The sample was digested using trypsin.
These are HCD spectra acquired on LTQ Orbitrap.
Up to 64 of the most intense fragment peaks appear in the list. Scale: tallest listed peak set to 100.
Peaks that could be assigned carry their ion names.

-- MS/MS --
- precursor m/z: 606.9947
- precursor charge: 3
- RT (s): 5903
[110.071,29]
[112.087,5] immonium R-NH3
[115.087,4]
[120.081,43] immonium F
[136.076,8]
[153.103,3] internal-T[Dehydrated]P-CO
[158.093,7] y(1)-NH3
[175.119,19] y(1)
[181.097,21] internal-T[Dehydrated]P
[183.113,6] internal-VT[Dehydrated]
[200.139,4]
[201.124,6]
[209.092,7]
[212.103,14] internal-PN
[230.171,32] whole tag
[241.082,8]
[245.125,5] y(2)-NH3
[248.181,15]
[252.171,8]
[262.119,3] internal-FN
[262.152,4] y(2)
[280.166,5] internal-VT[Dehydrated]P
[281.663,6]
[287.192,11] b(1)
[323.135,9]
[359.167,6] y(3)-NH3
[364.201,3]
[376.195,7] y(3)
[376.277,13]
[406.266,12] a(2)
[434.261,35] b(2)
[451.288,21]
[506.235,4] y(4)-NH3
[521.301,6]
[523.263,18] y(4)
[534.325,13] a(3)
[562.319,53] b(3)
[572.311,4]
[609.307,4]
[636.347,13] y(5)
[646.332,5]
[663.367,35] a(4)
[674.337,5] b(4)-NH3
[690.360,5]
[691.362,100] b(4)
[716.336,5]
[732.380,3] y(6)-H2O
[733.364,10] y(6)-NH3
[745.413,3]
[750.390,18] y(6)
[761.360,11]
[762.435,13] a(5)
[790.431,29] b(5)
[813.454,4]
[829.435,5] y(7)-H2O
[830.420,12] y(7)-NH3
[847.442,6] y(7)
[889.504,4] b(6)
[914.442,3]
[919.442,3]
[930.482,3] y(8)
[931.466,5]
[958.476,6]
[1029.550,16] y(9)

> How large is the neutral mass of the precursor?
1817.962 Da. Working: subtract the proton mass 1.00728 from the m/z, then multiply by 3.

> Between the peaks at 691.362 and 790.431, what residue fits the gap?
Difference 99.069, in line with valine (V) (residue mass 99.068).

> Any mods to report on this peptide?
Yes: a TMT 6/10/11-plex tag on the N-terminus and dehydration on T7.

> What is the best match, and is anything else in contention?
[TMT6plex]-GFQEVVT[Dehydrated]PNIFNSR (very likely, 90%)

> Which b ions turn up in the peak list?
b1, b2, b3, b4, b5 and b6.